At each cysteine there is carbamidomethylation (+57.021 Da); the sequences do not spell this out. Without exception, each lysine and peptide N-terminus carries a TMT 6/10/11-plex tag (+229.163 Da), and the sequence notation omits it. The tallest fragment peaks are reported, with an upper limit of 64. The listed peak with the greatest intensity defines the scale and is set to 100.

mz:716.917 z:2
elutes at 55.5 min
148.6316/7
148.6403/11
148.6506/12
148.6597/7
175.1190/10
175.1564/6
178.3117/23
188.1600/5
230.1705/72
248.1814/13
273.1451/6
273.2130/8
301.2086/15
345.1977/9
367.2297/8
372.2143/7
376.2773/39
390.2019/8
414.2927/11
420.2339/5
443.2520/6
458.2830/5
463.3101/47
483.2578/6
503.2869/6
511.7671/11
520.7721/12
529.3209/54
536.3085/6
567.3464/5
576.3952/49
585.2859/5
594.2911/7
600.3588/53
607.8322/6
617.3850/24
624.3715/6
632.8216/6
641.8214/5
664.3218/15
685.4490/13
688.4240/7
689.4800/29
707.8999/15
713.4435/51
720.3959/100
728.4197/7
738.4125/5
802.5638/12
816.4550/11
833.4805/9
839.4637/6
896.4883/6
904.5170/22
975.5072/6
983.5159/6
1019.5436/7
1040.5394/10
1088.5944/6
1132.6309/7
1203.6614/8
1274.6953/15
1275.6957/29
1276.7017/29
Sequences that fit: {"ALDAIPSCK": "very high"}
Calculated mass: 1431.8161 Da
Intensity explained: 46%
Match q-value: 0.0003
Order taken from the database: P6-S7
Ion assignments:
148.6316/7 = n/a
148.6403/11 = n/a
148.6506/12 = n/a
148.6597/7 = n/a
175.1190/10 = n/a
175.1564/6 = n/a
178.3117/23 = n/a
188.1600/5 = n/a
230.1705/72 = tag ion
248.1814/13 = n/a
273.1451/6 = n/a
273.2130/8 = a1
301.2086/15 = b1
345.1977/9 = n/a
367.2297/8 = n/a
372.2143/7 = n/a
376.2773/39 = y1
390.2019/8 = n/a
414.2927/11 = b2
420.2339/5 = n/a
443.2520/6 = n/a
458.2830/5 = n/a
463.3101/47 = n/a
483.2578/6 = n/a
503.2869/6 = n/a
511.7671/11 = n/a
520.7721/12 = n/a
529.3209/54 = b3
536.3085/6 = y2
567.3464/5 = n/a
576.3952/49 = n/a
585.2859/5 = n/a
594.2911/7 = n/a
600.3588/53 = b4
607.8322/6 = n/a
617.3850/24 = n/a
624.3715/6 = n/a
632.8216/6 = n/a
641.8214/5 = n/a
664.3218/15 = n/a
685.4490/13 = a5
688.4240/7 = n/a
689.4800/29 = n/a
707.8999/15 = n/a
713.4435/51 = b5
720.3959/100 = y4
728.4197/7 = n/a
738.4125/5 = n/a
802.5638/12 = n/a
816.4550/11 = y5-17
833.4805/9 = y5
839.4637/6 = n/a
896.4883/6 = n/a
904.5170/22 = y6
975.5072/6 = n/a
983.5159/6 = n/a
1019.5436/7 = y7
1040.5394/10 = n/a
1088.5944/6 = n/a
1132.6309/7 = y8
1203.6614/8 = n/a
1274.6953/15 = n/a
1275.6957/29 = n/a
1276.7017/29 = n/a

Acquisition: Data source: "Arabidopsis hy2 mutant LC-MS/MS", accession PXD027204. The analysed material came from Arabidopsis thaliana. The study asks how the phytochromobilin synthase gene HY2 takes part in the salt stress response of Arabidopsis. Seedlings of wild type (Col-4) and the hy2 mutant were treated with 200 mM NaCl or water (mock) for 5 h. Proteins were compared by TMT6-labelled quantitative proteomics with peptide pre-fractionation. Recorded for this sample: strain: Col-4; material: seedlings; genotype: wild type; medium: half-strength Murashige and Skoog, 1% sucrose, agar; fraction: 5. Digestion of the proteins employed trypsin. The mass spectrometer used was Orbitrap Fusion Lumos, with HCD as the fragmentation method.